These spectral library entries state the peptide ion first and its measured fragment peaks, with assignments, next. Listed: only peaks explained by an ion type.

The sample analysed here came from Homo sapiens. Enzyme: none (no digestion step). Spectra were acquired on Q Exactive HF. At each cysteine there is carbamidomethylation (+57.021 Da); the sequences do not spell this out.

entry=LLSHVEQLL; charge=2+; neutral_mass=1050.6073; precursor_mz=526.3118
807.438,100 b7
920.522,28 b8
132.102,23 y1
679.375,12 b6
245.187,10 y2
199.182,10 a2
550.336,6 b5
227.176,5 b2
902.510,5 b8-H2O
789.426,4 b7-H2O
825.448,4 y7
522.341,4 a5
892.523,4 a8
404.222,4 b7 2+
790.408,4 b7-NH3
201.124,4 internal LS
229.119,3 internal VE
173.129,3 internal LS-CO
779.447,3 a7
110.072,3 immonium H
242.150,3 internal QL
324.168,2 internal SHV
Est. probability: 0.98